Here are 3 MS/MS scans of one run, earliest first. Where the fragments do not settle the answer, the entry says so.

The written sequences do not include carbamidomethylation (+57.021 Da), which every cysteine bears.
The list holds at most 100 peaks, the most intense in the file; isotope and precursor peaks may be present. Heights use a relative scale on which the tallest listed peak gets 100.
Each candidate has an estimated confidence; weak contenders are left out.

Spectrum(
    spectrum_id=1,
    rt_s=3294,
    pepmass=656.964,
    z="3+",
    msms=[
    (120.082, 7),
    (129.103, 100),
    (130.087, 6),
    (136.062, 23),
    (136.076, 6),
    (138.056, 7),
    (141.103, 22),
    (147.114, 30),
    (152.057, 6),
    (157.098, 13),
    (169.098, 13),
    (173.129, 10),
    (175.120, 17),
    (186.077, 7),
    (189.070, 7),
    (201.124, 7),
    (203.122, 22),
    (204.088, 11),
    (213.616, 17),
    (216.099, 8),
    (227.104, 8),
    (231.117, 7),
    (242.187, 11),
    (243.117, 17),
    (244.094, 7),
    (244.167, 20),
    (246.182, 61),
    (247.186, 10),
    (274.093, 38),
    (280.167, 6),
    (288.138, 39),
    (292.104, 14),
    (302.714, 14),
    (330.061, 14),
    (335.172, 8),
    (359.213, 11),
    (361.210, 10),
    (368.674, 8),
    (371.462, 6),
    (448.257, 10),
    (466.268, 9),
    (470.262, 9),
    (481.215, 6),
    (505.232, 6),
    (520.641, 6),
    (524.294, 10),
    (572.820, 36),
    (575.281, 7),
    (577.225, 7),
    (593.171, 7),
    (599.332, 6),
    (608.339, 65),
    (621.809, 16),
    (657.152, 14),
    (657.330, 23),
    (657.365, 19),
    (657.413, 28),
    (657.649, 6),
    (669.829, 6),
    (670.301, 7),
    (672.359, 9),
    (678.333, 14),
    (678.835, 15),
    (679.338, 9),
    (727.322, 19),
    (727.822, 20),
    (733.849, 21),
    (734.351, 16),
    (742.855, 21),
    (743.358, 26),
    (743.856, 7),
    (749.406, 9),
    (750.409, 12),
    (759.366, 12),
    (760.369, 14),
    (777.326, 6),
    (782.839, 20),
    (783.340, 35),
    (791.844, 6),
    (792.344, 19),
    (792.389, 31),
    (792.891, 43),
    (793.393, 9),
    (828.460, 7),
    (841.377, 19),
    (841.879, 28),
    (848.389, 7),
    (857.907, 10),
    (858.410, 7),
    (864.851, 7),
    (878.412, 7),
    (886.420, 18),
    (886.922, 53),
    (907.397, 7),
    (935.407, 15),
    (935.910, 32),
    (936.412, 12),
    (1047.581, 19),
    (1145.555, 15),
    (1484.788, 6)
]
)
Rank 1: VGMVETNS[Phospho]QDRPVDDVK
Estimated confidence: uncertain
Next best: VGMVET[Phospho]NSQDRPVDDVK, uncertain
The site of the modification is ambiguous.
Protein match: Peptidyl-prolyl cis-trans isomerase-like 1 (PPIL1, Q9Y3C6); Position in protein: 142-158; Precursor neutral mass: 1967.870 Da
Assignments, taking the likeliest candidate: 129.103 is a2, 130.087 is y1-17, 147.114 is y1, 157.098 is b2, 246.182 is y2, 247.186 is y2 iso1, 288.138 is b3, 361.210 is y3, 672.359 is y6, 678.333 is y12-98^2+, 678.835 is y12-98^2+ iso1, 679.338 is y12-98^2+ iso2, 727.322 is y12^2+, 727.822 is y12^2+ iso1, 742.855 is y13-98^2+, 743.358 is y13-98^2+ iso1, 743.856 is y13-98^2+ iso2, 782.839 is y13-18^2+, 783.340 is y13-18^2+ iso1, 791.844 is y13^2+, 792.389 is y14-98^2+, 792.891 is y14-98^2+ iso1, 793.393 is y14-98^2+ iso2, 828.460 is y7, 841.377 is y14^2+, 841.879 is y14^2+ iso1, 857.907 is y15-98^2+, 858.410 is y15-98^2+ iso1, 886.420 is y16-98^2+, 935.407 is y16^2+, 935.910 is y16^2+ iso1, 936.412 is y16^2+ iso2

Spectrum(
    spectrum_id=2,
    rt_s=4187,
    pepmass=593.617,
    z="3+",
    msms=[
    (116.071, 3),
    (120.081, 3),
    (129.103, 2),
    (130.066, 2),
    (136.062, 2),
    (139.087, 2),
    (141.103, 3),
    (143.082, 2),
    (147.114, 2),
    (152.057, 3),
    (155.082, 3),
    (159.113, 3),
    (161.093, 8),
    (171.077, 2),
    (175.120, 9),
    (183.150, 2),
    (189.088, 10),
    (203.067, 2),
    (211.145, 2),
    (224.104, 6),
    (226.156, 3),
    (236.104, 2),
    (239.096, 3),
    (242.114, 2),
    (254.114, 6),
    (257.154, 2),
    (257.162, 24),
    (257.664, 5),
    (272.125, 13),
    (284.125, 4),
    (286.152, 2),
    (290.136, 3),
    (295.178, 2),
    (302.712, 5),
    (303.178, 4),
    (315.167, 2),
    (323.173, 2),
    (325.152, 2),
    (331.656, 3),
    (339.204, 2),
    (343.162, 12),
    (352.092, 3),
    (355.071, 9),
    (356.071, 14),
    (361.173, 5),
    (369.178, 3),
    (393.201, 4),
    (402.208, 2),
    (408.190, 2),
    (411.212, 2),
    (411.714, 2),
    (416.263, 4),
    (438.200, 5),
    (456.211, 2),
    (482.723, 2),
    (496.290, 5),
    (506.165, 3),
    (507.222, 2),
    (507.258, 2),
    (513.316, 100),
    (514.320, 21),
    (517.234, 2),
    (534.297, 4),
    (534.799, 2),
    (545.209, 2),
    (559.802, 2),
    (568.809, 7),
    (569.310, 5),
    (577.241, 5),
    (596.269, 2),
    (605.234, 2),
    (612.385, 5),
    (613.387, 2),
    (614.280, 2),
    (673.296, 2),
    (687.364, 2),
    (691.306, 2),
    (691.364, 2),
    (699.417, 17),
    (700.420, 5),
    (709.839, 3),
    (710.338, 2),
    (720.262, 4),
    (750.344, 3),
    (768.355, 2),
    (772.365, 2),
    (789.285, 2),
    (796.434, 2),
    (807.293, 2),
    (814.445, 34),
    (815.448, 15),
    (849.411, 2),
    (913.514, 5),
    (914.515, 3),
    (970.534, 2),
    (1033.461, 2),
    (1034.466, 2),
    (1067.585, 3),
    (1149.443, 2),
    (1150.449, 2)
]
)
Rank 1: TSTAPSS[Phospho]PGVDSVPLQR
Estimated confidence: probable
Formula: C71H120N21O30P; Share of listed intensity explained: 71%; Protein match: Catenin delta-2 (CTNND2, Q9UQB3); Position in protein: 455-471; Precursor neutral mass: 1777.829 Da
Assignments: 155.082 is internal-PG, 161.093 is a2, 171.077 is b2-18, 175.120 is y1, 183.150 is internal-PL-28, 189.088 is b2, 203.067 is internal-DS, 211.145 is internal-PL, 257.162 is y4^2+, 257.664 is y4^2+ iso1, 272.125 is b3-18, 286.152 is y2-17, 290.136 is b3, 303.178 is y2, 339.204 is internal-PLQ, 343.162 is b4-18, 352.092 is internal-PSS[Phospho], 361.173 is b4, 369.178 is internal-PGVD, 416.263 is y3, 456.211 is internal-PGVDS, 496.290 is y4-17, 506.165 is internal-PSS[Phospho]PG, 513.316 is y4, 514.320 is y4 iso1, 534.297 is y10^2+, 534.799 is y10^2+ iso1, 568.809 is y11-98^2+, 569.310 is y11-98^2+ iso1, 605.234 is internal-PSS[Phospho]PGV, 612.385 is y5, 613.387 is y5 iso1, 614.280 is b7-98, 699.417 is y6, 700.420 is y6 iso1, 709.839 is y13^2+, 710.338 is y13^2+ iso1, 768.355 is b9-98, 796.434 is y7-18, 814.445 is y7, 815.448 is y7 iso1, 913.514 is y8, 914.515 is y8 iso1, 970.534 is y9, 1067.585 is y10, 1149.443 is b12-18, 1150.449 is b12-18 iso1

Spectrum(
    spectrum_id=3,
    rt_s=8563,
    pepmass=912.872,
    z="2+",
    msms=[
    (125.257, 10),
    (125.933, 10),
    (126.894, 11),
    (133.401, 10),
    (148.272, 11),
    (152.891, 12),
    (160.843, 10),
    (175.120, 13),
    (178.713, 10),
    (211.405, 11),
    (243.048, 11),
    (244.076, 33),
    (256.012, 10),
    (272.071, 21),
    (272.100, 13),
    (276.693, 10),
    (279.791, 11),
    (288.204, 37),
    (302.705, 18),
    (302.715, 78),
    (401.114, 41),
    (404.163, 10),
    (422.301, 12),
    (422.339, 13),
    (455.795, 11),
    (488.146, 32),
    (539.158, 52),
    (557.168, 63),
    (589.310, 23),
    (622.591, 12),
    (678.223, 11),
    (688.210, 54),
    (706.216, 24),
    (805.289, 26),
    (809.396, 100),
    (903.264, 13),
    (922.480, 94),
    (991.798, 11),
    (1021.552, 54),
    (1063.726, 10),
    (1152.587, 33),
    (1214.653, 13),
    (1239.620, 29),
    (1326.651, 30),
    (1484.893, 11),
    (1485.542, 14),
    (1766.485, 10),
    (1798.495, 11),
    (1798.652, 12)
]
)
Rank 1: [Acetyl]-S[Phospho]CESSMVLGYWDIR
Estimated confidence: secure
Formula: C75H114N19O28PS2; Share of listed intensity explained: 48%; Protein match: Glutathione S-transferase Mu 3 (GSTM3, P21266); Position in protein: 2-15; Precursor neutral mass: 1823.729 Da
Assignments: 175.120 is y1, 272.071 is b2-98, 288.204 is y2, 401.114 is b3-98, 488.146 is b4-98, 589.310 is y4, 706.216 is b6-98, 805.289 is b7-98, 809.396 is y6, 903.264 is b7, 922.480 is y7, 1021.552 is y8, 1152.587 is y9, 1239.620 is y10, 1326.651 is y11

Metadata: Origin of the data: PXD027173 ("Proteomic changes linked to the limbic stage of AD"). The sample was obtained from Homo sapiens. Cryostat sections lysed in SDS/DTT, alkylated, ethanol precipitated; lysines chemically acetylated with NAS-d3 for global/acetylome, or Fe(III)-IMAC phosphopeptide enrichment; tryptic digestion; nanoLC C18 on Q Exactive HF-X, top20 or top15 DDA. Conditions of this sample: material: brain tissue, perirhinal cortex; clinical group: Alzheimer's disease (Braak stage III-IV); extract: Fe(III)-IMAC phosphopeptide enrichment. For digestion, trypsin was used. Fragmentation mode: HCD.